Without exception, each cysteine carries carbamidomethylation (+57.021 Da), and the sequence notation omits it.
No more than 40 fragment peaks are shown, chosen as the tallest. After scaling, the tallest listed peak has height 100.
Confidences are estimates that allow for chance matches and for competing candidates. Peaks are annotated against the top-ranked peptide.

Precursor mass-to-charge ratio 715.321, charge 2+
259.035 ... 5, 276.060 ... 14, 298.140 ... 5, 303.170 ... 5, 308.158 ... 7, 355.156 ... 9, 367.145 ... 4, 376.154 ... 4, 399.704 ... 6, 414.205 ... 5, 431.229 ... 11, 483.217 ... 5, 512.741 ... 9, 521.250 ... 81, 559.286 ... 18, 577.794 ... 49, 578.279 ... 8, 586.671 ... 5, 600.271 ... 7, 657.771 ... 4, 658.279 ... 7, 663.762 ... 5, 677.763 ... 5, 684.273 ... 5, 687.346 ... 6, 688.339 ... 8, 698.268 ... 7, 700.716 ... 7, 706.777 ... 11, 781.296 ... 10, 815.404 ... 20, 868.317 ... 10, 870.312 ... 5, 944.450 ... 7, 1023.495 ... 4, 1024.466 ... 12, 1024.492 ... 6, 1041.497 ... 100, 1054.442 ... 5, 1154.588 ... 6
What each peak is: 1041.497 = y8, 521.250 = y8++, 577.794 = y9++, 815.404 = y6, 559.286 = y4, 276.060 = b2, 431.229 = y3, 355.156 = internal PEQ, 512.741 = y8-NH3++, 944.450 = y7, 1154.588 = y9, 1024.492 = y8-NH3, 687.346 = y5, 414.205 = y3-NH3, 303.170 = y2, 483.217 = internal PEQQ, 1023.495 = y8-H2O
Interpretation: DCLPEQQQQQR, very high, 99%
Calculated mass: 1428.6416 Da
Share of listed intensity explained: 70%
Cleavages seen: 8 of 10
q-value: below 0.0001

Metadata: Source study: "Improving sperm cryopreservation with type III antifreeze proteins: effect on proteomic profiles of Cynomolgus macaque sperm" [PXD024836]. Experimental condition: organism: Macaca fascicularis; material: sperm. The proteins were cleaved with trypsin. Instrument for these spectra: timsTOF Pro.